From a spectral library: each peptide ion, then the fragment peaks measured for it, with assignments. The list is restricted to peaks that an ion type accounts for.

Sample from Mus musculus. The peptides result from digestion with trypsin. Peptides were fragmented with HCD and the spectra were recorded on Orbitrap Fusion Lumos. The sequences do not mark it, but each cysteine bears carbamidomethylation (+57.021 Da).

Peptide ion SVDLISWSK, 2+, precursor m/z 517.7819
129.102 11 y(1)-H2O+
130.086 6 y(1)-NH3+
147.112 10 y(1)+
159.113 89 a(2)+
187.108 30 b(2)+
234.146 5 y(2)+
302.136 22 b(3)+
342.203 3 internal DLI
415.216 6 b(4)+
420.226 6 y(3)+
489.247 3 y(4)-H2O+
507.261 29 y(4)+
509.276 6 prec-NH3++
620.343 24 y(5)+
733.425 18 y(6)+
830.453 6 y(7)-H2O+
848.454 100 y(7)+
Match confidence: confident

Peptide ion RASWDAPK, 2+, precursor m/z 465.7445
129.103 13 y(1)-H2O+
130.087 4 y(1)-NH3+
141.102 3 internal AP-CO
147.114 11 y(1)+
159.092 2 Imm-W
169.097 3 internal AP
226.156 15 y(2)-H2O+
227.138 1 y(2)-NH3+
244.167 59 y(2)+
297.193 2 y(3)-H2O+
308.646 2 b(5)++
315.204 27 y(3)+
344.164 1 b(6)++
456.740 8 prec-H2O++
457.239 9 prec-H2O++ M+1
598.280 2 b(5)-H2O+
599.260 8 b(5)-NH3+
616.287 100 b(5)+
659.328 7 a(6)+
670.298 3 b(6)-NH3+
687.324 74 b(6)+
703.340 2 y(6)+
774.385 2 y(7)+
Match confidence: confident

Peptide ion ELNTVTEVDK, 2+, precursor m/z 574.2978
129.102 17 y(1)-H2O+
147.113 14 y(1)+
183.114 14 internal TV-H2O
201.124 38 internal TV
211.109 9 internal EV-H2O
215.140 72 a(2)+
225.124 18 b(2)-H2O+
229.119 10 internal EV
243.134 13 b(2)+
262.140 22 y(2)+
339.168 22 b(3)-H2O+
361.208 21 y(3)+
440.216 22 b(4)-H2O+
444.228 20 y(8)-H2O++
490.253 19 y(4)+
591.301 100 y(5)+
690.368 65 y(6)+
791.419 46 y(7)+
887.455 13 y(8)-H2O+
888.440 15 y(8)-NH3+
905.461 88 y(8)+
Match confidence: confident

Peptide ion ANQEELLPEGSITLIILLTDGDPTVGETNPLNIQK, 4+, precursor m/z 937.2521
147.113 8 y(1)+
227.176 8 internal LL
258.145 7 y(2)-NH3+
275.172 14 y(2)+
314.147 6 b(3)+
388.257 14 y(3)+
389.132 8 internal TDGD
443.189 8 b(4)+
502.301 15 y(4)+
572.233 11 b(5)+
668.292 19 b(6)-NH3+
685.318 36 b(6)+
705.886 45 y(13)++
712.439 50 y(6)+
770.407 9 a(7)+
780.392 8 b(7)-H2O+
781.377 45 b(7)-NH3+
791.911 6 y(15)++
798.403 82 b(7)+
826.482 22 y(7)+
849.425 5 y(16)++
891.442 5 y(17)-NH3++
899.948 21 y(17)++
927.528 27 y(8)+
956.493 15 y(18)++
1013.033 6 y(19)++
1056.571 14 y(9)+
1096.568 8 y(10)-NH3+
1113.595 100 y(10)+
1212.663 16 y(11)+
1313.707 6 y(12)+
1382.688 5 b(13)+
1410.763 30 y(13)+
1495.771 11 b(14)+
1608.858 6 b(15)+
Match confidence: confident

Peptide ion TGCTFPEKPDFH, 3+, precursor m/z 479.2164
110.071 14 Imm-H
120.080 13 Imm-F
131.082 29 a(2)+
133.044 22 Imm-C(cam)
141.065 5 b(2)-H2O+
156.077 49 y(1)+
159.077 25 b(2)+
209.094 5 internal PE-H2O
213.087 6 internal PD
218.059 8 internal GC
221.129 31 internal TF-CO
227.103 15 internal PE
234.092 6 internal CT-CO
244.076 12 internal CT-H2O
249.124 6 internal TF
262.087 10 internal CT
301.097 9 b(3)-H2O+
303.147 48 y(2)+
319.107 18 b(3)+
355.201 19 internal PEK
426.206 7 y(7)-H2O++
435.213 66 y(7)++
508.751 29 y(8)++
515.226 61 y(4)+
559.271 10 y(9)++
567.279 19 internal PEKPD
639.283 26 y(10)++
643.322 16 y(5)+
658.793 7 y(11)-H2O++
667.796 35 y(11)++
714.351 26 internal PEKPDF
772.364 10 y(6)+
869.419 100 y(7)+
1016.481 14 y(8)+
Match confidence: confident